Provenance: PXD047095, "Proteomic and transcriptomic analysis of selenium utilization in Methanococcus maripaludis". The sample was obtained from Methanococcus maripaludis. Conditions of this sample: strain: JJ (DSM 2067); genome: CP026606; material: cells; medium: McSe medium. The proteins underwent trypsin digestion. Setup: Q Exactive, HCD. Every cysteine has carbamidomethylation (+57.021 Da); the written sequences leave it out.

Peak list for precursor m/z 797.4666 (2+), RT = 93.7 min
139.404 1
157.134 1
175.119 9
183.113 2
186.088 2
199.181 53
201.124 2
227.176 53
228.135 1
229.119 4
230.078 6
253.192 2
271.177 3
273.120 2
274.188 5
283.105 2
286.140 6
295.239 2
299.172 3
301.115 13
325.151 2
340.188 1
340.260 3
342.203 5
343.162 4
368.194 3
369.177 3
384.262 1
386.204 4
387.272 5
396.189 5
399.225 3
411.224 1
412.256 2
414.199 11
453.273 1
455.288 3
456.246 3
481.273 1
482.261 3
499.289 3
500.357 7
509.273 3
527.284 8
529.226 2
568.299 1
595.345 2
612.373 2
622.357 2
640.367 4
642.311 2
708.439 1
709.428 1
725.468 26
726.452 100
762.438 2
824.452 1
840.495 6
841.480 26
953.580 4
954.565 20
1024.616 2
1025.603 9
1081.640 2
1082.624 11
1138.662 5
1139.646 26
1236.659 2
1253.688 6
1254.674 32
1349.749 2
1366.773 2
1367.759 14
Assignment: LLLDGGAIDPQ[Deamidated]LIVR
Posterior probability: 0.98
Calculated monoisotopic mass: 1592.9138 Da
Explained intensity: 77%
Cleavages seen: 12 of 14
From protein: Elongation factor 1-alpha (tuf, Q6LXI1)
Species: Methanococcus maripaludis
Neutral mass: 1592.919 Da
Fragment matches:
* 175.119 = y(1)
* 274.188 = y(2)
* 387.272 = y(3)
* 500.357 = y(4)
* 726.452 = y(6)
* 841.480 = y(7)
* 954.565 = y(8)
* 1025.603 = y(9)
* 1082.624 = y(10)
* 1139.646 = y(11)
* 1254.674 = y(12)
* 1367.759 = y(13)
* 227.176 = b(2)
* 340.260 = b(3)
* 455.288 = b(4)
* 640.367 = b(7)
* 612.373 = y(5)-NH3
* 709.428 = y(6)-NH3
* 824.452 = y(7)-NH3
* 1236.659 = y(12)-H2O
* 1349.749 = y(13)-H2O
* 622.357 = b(7)-H2O
* 199.181 = a(2)
* 186.088 = internal GGA
* 201.124 = internal LD-CO
* 229.119 = internal LD
* 230.078 = internal DGG
* 286.140 = internal LDG
* 299.172 = internal GGAI
* 301.115 = internal DGGA
* 340.188 = internal PQ[Deamidated]L
* 342.203 = internal LLD
* 343.162 = internal LDGG
* 399.225 = internal LLDG
* 453.273 = internal PQ[Deamidated]LI